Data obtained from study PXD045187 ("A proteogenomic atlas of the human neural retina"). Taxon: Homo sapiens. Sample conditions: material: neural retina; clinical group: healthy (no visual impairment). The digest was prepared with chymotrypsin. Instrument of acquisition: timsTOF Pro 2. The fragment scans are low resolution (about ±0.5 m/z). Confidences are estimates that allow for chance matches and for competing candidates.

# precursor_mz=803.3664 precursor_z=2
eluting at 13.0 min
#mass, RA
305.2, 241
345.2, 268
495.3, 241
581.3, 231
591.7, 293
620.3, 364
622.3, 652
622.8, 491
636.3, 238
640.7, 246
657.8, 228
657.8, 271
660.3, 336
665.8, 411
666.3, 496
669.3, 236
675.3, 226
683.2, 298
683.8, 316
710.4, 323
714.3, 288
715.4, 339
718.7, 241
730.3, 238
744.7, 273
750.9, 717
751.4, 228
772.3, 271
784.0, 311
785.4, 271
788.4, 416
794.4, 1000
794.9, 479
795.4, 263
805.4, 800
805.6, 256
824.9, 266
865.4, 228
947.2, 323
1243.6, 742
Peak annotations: 305.2: y3+ +KAS, 947.2: y9+, 1243.6: y12+ +PAQ, 622.3: y12++, 665.8: y13++ +S, 715.4: b14++, 730.3: y7-H2O+, 345.2: b4-H2O+, 750.9: b15++ or y15-H2O++, 794.4: prec-H2O++
Rank 1: STSSPAQQAENEAKAS (confidence 0.90)
Mods: none
Intensity explained: 34%
Backbone bonds with an ion: 5 of 15
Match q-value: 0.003
Protein: NSFL1 cofactor p47 (NSFL1C, Q9UNZ2)
Residues: 269-284
Measured neutral mass: 1604.718 Da
Specificity: one end was not made by the enzyme
Residues whose order the peaks leave open: S1-S3, P5-Q7, Q8-A13, A15-S16